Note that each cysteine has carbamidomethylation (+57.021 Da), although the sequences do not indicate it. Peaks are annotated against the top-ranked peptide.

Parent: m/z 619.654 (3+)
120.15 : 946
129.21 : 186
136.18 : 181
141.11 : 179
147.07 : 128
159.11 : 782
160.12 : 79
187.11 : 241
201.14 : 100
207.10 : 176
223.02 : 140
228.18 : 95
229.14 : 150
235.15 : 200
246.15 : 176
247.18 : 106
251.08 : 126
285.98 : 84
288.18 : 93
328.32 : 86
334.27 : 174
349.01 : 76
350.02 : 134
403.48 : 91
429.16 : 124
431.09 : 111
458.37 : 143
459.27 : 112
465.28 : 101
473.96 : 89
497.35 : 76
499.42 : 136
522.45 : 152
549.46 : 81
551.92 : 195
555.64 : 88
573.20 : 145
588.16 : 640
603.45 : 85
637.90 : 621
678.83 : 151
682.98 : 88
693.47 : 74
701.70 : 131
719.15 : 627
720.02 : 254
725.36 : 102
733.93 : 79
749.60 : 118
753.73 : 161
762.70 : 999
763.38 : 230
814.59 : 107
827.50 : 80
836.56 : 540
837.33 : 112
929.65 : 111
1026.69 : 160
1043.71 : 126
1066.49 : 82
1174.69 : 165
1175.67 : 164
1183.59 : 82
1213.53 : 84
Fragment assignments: 120.15 immonium F, 129.21 y1-H2O, 136.18 immonium Y, 147.07 y1, 159.11 a2, 187.11 b2, 228.18 y2-H2O, 229.14 y2-NH3, 246.15 y2, 328.32 y3-NH3, 334.27 b3, 349.01 y9(3+), 458.37 y4, 465.28 b8(2+) or y8(2+), 522.45 y9(2+) or b9(2+), 573.20 y5, 588.16 y10(2+), 701.70 y6, 719.15 y12(2+), 762.70 y13(2+), 814.59 y7, 1043.71 y9, 1174.69 y10
Call: DAFSYVMDNLKDLVVK - 0.99
Modifications: none; Elemental formula: C84H133N19O26S; Calculated mass: 1855.9390 Da; Matched intensity: 53%; Cleavages seen: 11 of 15; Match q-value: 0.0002; Protein match: Circularly permuted type 2 ATP-grasp protein (BK022_10335, A0A1S1P613); Position in protein: 357-372; Neutral mass: 1855.940 Da

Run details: Sample source (organism): Methylorubrum extorquens PA1. Conditions of this sample: strain: PA1; material: bacterial cells. The proteins underwent trypsin digestion. The spectra come from Orbitrap Fusion, and fragmentation was by HCD. The fragment scans are low resolution (about ±0.5 m/z).